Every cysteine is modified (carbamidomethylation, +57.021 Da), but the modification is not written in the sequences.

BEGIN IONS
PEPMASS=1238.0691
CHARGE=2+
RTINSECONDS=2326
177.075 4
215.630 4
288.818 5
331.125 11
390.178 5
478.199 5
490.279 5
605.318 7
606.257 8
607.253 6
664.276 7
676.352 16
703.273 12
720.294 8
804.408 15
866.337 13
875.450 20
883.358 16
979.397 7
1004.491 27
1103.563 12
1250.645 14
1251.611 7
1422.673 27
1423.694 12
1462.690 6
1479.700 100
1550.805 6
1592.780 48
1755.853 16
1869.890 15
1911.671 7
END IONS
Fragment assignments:
- b3, 331.125
- int. FQN, 390.178
- b4, 478.199
- y5, 605.318
- b5, 606.257
- y6, 676.352
- b6-NH3, 703.273
- b6, 720.294
- y7, 804.408
- b7-NH3, 866.337
- y8, 875.450
- b7, 883.358
- y9, 1004.491
- y10, 1103.563
- y11, 1250.645
- y13, 1422.673
- y14-NH3, 1462.690
- y14, 1479.700
- y15, 1592.780
- y16, 1755.853
- y17, 1869.890
Possible sequences:
1. SDQFQNYIGGDFVEAQADETLK | secure, 99%
Modified residues: none; Elemental formula: C108H159N27O40; Bonds covered: 14 of 21; From protein: Gamma-aminobutyraldehyde dehydrogenase (prr, A0A0D8FY51); Protein positions: 2-23; Organism: Ferrimicrobium acidiphilum; Neutral mass: 2474.124 Da; Residues the ladder does not order: S1-Q3, G10-D11, D18-K22

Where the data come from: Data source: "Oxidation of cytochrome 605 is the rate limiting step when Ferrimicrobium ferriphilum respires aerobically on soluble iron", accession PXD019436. Species of origin: Ferrimicrobium acidiphilum DSM 19497. Experimental condition: strain: DSM 19497; material: cells. enzyme=trypsin. MS instrument: Orbitrap Fusion | fragmentation: HCD.